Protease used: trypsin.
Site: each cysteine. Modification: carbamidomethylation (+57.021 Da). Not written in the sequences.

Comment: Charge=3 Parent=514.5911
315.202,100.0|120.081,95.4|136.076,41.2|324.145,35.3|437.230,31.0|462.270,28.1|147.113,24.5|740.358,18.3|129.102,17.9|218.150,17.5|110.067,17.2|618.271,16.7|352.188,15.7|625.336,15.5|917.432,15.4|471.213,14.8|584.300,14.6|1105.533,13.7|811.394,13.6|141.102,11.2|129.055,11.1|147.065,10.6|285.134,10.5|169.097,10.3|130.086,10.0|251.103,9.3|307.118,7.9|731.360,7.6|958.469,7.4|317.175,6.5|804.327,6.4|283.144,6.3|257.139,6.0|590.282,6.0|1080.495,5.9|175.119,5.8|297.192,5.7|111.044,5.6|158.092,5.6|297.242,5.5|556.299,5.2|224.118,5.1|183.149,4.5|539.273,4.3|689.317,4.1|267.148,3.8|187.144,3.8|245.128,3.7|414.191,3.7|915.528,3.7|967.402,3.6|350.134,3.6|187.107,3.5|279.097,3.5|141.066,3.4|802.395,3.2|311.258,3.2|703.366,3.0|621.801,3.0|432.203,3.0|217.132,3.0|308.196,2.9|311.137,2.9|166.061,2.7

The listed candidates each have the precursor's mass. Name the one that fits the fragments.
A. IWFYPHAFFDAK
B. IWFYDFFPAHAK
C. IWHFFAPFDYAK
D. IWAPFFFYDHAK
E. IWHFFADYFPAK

Result: E, IWHFFADYFPAK. Matched b and y fragment ions: 3 for A, 3 for B, 11 for C, 3 for D and 16 for E.

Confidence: 0.99
Identified fragments:
F immonium: 120.081
y1-H2O: 129.102
y1-NH3: 130.086
Y immonium: 136.076
internal PA-CO: 141.102
y1: 147.113
internal PA: 169.097
internal FP-CO: 217.132
y2: 218.150
internal FP: 245.128
internal DY-CO: 251.103
internal HF-CO: 257.139
internal DY: 279.097
internal YF-CO: 283.144
internal HF: 285.134
y3-H2O: 297.192
internal YF: 311.137
y3: 315.202
internal WH: 324.145
internal ADY: 350.134
internal HFF: 432.203
b3: 437.230
y4: 462.270
internal WHF: 471.213
a4: 556.299
b4: 584.300
y10²⁺: 621.801
y5: 625.336
b11-H2O²⁺: 689.317
a5: 703.366
b5: 731.360
y6: 740.358
b6: 802.395
y7: 811.394
b7: 917.432
y8: 958.469
b8: 1080.495
y9: 1105.533